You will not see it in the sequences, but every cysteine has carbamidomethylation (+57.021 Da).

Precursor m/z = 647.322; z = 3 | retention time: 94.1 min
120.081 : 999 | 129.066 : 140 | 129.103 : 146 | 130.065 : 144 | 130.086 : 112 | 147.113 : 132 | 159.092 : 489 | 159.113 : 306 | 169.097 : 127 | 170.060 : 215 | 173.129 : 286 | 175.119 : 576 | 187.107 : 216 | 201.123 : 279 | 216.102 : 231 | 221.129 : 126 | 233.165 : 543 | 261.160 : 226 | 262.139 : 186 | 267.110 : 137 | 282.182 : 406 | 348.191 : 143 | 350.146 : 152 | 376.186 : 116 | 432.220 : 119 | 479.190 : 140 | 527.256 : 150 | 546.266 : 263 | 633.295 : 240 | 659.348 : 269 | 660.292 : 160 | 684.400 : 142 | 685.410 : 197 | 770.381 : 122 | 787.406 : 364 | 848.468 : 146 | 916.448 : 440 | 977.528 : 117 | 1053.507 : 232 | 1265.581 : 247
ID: VSLFIDPDHEQINAADR
How sure: 0.99
Next best: -
Matched intensity: 73% | Bond coverage: 9 of 16 | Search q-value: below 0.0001 | Protein: Pyridoxine 5'-phosphate synthase (pdxJ, B4F044) | Taxon: Proteus mirabilis | Order not fixed by the main ion series: V1-S2, L3-D6, P7-D8, A14-D16
Peak annotations: 175.119: y1, 432.220: y4, 546.266: y5, 659.348: y6, 787.406: y7, 916.448: y8, 1053.507: y9, 527.256: y9²⁺, 1265.581: y11, 633.295: y11²⁺, 187.107: b2, 770.381: y7-NH3, 169.097: b2-H2O, 282.182: b3-H2O, 159.113: a2, 173.129: internal SL-CO, 201.123: internal SL, 233.165: internal LF-CO, 261.160: internal LF, 267.110: internal HE, 348.191: internal SLF, 350.146: internal PDH, 376.186: internal FID, 479.190: internal PDHE, 120.081: immonium F

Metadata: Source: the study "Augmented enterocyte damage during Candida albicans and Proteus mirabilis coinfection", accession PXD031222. Species listed for the study: Candida albicans and Proteus mirabilis HI4320. Experimental condition: strain: HI4320; medium: KBM cell culture medium; treatment: none (unconditioned medium); time: 5 h. Cleaved with trypsin. Instrument for these spectra: Q Exactive HF.